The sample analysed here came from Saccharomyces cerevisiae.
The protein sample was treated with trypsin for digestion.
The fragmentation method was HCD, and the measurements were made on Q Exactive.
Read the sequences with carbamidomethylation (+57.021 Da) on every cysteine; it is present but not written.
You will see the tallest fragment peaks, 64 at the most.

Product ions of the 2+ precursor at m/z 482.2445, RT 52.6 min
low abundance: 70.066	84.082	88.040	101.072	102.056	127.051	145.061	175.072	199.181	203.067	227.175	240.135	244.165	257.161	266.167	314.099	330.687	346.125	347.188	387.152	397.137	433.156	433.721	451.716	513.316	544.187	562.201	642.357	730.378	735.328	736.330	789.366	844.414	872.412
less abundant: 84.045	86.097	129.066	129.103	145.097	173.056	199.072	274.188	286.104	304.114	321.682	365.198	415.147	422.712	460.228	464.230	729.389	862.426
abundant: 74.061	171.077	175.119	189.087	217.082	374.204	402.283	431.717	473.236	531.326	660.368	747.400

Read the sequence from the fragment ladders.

Precursor (2+) at m/z 482.2445: neutral mass 962.474 Da.

Reading the y ions from the C-terminus, with water plus a proton (19.018) as the start:
y1 175.119: +156.101 = R
y2 274.188: +99.069 = V
y3 402.283: +128.095 = K
y4 531.326: +129.043 = E
y5 660.368: +129.042 = E
y6 747.400: +87.032 = S
y7 862.426: +115.026 = D
Taking the last y ion from MH+ leaves 101.06 = T

b series (read from the N-terminus; start 1.007, a proton):
b2 217.082: +216.075 = perhaps D + T, or E + S (order unknown)
b3 304.114: +87.032 = S
b4 433.156: +129.042 = E
b5 562.201: +129.045 = E
b7 789.366: +227.165 = perhaps K + V (order unknown)
Delta (MH+ - H2O - last b): 156.11 = R

The peptide that matches is TDSEEKVR, with a calculated mass of 962.467 Da.

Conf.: 90%
Peak labels: a1 at 74.061, Imm-E-H2O at 84.045, Imm-K-NH3 at 84.082, Imm-D at 88.040, Imm-E at 102.056, int DS-CO at 175.072, y1 at 175.119, a2 at 189.087, b2-H2O at 199.072, int DS at 203.067, b2 at 217.082, y2-NH3 at 257.161, y4(2+) at 266.167, y2 at 274.188, b3-H2O at 286.104, b3 at 304.114, y5-H2O(2+) at 321.682, y5(2+) at 330.687, int SEE at 346.125, y6-H2O(2+) at 365.198, y6(2+) at 374.204, y3 at 402.283, b4-H2O at 415.147, y7-H2O(2+) at 422.712, y7(2+) at 431.717, b4 at 433.156, parent-H2O(2+) at 473.236, y4-H2O at 513.316, y4 at 531.326, b5-H2O at 544.187, b5 at 562.201, y5-H2O at 642.357, y5 at 660.368, y6-H2O at 729.389, y6-NH3 at 730.378, y6 at 747.400, b7 at 789.366, y7-H2O at 844.414, y7 at 862.426